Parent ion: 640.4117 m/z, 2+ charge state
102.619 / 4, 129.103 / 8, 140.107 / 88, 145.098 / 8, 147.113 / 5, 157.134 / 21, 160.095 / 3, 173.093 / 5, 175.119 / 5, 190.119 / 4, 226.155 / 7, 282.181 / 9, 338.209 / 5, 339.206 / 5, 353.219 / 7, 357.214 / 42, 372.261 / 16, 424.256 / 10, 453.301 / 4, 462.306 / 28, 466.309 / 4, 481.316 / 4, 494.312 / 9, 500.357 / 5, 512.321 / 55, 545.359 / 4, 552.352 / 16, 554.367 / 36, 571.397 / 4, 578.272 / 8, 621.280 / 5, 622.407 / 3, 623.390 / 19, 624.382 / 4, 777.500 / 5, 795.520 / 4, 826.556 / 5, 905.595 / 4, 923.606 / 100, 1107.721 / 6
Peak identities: y(8) at 923.61 | b(3) at 357.21 | y(9)++ at 554.37 | y(8)++ at 462.31 | y(3) at 372.26 | internal PK[Propionyl]AAK at 552.35 | internal PK[Propionyl]AA at 424.26 | internal K[Propionyl]P at 282.18 | y(1)-H2O at 129.10 | a(2) at 145.10 | internal AK[Propionyl]P at 353.22 | internal KP at 226.16 | y(9) at 1107.72 | y(7) at 826.56 | b(2) at 173.09 | b(3)-H2O at 339.21 | y(4) at 500.36 | y(1) at 147.11 | y(5) at 571.40
Best hit: TAK[Propionyl]PK[Propionyl]AAKPKK
Reliability: 90%
Also possible: none
Formula: C59H106N16O15 | Calculated mass: 1278.8024 Da | Mass error: +5.1 ppm | Explained intensity: 55% | Cleavages seen: 7 of 10 | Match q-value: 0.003 | Protein match: Histone H1.4 (H1-4, P10412) | Location: 203-213

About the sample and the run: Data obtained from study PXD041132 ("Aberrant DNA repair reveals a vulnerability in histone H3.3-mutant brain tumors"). The material is from Homo sapiens. The digestion used trypsin. Peptides were fragmented with HCD and the spectra were recorded on Q Exactive HF.